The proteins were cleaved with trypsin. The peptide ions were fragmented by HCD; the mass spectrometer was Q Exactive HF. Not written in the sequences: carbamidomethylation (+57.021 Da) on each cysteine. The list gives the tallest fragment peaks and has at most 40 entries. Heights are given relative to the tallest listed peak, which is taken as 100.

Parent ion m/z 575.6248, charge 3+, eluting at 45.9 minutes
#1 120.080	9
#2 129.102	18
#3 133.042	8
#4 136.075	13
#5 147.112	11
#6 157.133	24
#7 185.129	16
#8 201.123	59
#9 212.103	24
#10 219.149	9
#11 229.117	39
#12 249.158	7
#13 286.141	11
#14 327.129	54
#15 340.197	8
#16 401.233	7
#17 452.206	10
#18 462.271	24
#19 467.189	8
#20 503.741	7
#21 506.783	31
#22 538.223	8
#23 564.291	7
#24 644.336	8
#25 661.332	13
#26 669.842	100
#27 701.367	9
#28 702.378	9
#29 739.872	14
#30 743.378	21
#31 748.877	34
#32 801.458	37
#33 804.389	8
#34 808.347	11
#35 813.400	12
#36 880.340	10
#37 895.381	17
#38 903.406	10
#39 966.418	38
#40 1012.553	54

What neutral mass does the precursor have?
1723.853 Da = 3 × (m/z − 1.00728).

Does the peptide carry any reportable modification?
No.

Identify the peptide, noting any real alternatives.
VEGTPNDPNPNKPFAK, 99%

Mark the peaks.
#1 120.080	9 imm. F
#2 129.102	18 y1-H2O
#3 133.042	8 ?
#4 136.075	13 ?
#5 147.112	11 y1
#6 157.133	24 ?
#7 185.129	16 ?
#8 201.123	59 a2
#9 212.103	24 PN internal
#10 219.149	9 ?
#11 229.117	39 b2
#12 249.158	7 ?
#13 286.141	11 b3
#14 327.129	54 PND internal
#15 340.197	8 PNK internal
#16 401.233	7 y7^2+
#17 452.206	10 ?
#18 462.271	24 y4
#19 467.189	8 ?
#20 503.741	7 ?
#21 506.783	31 y9^2+
#22 538.223	8 PNDPN internal
#23 564.291	7 y10^2+
#24 644.336	8 ?
#25 661.332	13 y12-NH3^2+
#26 669.842	100 y12^2+
#27 701.367	9 ?
#28 702.378	9 ?
#29 739.872	14 y14-H2O^2+
#30 743.378	21 ?
#31 748.877	34 y14^2+
#32 801.458	37 y7
#33 804.389	8 y15-H2O^2+
#34 808.347	11 ?
#35 813.400	12 y15^2+
#36 880.340	10 ?
#37 895.381	17 ?
#38 903.406	10 ?
#39 966.418	38 ?
#40 1012.553	54 y9

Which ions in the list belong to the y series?
y1, y4, y7, y9, y10, y12, y14 and y15.